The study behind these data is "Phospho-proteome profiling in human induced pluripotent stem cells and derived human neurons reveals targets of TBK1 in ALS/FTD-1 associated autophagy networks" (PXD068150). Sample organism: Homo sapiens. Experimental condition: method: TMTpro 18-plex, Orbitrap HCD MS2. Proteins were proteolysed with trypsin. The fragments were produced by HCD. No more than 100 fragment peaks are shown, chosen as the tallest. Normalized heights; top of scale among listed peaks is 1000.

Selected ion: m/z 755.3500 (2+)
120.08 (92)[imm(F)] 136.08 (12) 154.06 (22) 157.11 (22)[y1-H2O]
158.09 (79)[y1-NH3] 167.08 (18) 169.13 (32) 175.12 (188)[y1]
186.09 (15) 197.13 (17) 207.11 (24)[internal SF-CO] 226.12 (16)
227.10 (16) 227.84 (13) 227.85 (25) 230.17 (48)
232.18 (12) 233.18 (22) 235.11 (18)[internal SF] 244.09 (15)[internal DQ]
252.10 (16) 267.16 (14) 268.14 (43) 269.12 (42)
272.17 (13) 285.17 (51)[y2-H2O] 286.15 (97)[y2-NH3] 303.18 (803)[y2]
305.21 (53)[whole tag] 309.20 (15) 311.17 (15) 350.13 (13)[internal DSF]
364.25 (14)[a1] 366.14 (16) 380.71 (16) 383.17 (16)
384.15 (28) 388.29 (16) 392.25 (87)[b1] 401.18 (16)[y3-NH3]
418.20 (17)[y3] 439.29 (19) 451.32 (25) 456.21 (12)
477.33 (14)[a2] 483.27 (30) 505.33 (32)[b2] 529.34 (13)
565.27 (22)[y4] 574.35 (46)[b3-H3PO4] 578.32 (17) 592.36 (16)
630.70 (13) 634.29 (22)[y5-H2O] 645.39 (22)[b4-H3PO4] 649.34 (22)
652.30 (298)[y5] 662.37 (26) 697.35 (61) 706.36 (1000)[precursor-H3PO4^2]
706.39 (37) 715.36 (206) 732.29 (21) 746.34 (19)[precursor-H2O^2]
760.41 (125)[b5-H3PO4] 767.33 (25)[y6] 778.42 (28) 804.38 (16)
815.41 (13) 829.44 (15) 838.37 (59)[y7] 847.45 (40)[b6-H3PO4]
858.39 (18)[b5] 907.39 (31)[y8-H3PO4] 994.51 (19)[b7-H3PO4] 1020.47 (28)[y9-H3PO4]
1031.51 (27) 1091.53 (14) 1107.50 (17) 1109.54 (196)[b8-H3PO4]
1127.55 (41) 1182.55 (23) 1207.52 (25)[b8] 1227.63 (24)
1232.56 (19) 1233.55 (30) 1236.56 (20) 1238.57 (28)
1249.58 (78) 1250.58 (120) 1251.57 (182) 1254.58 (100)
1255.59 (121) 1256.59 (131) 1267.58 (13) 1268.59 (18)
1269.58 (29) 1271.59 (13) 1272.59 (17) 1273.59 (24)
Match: (+304.21)-SIS(+79.97)ADSFDQR, 99%
Chemical formula: C54[13C]7H98N15[15N]2O25P
Explained intensity: 62%
Bonds covered: 9 of 9
Source protein: B-cell CLL/lymphoma 9 protein (BCL9, O00512)
Location: 102-111
Species: Homo sapiens
Precursor neutral mass: 1508.685 Da